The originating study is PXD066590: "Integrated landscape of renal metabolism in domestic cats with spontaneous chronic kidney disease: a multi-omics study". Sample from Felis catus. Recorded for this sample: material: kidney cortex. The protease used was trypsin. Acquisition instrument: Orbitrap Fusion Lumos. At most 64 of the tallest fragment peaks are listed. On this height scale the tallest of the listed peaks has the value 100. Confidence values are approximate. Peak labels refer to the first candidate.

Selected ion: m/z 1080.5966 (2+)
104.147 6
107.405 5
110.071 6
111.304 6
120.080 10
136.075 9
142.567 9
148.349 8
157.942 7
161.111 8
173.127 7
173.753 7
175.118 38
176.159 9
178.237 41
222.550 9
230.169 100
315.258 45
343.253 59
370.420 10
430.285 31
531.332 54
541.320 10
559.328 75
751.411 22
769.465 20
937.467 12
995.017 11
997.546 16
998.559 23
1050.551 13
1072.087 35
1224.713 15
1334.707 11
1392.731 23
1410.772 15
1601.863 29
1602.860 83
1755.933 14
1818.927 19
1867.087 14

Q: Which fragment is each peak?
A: {"175.118": "y1", "751.411": "y6", "937.467": "y8", "1050.551": "y9", "1334.707": "y12", "1601.863": "y15", "343.253": "b1", "430.285": "b2", "559.328": "b3", "769.465": "b5", "997.546": "b8", "541.320": "b3-H2O", "315.258": "a1", "531.332": "a3", "1072.087": "parent-NH3²⁺", "136.075": "imm Y", "230.169": "cleaved tag"}

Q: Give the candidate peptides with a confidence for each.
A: [+229.1629]-LSEPLGGNLLGEYTQLAR - almost certain

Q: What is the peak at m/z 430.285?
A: Identity of m/z 430.285: b2 - the first 2 residues (LS), charge 1+.

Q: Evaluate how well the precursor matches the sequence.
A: The m/z calculates to 1080.5967, so the error is -0.1 ppm.

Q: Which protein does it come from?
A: CN hydrolase domain-containing protein (NIT1, A0ABI7YBL3), residues 102 to 119.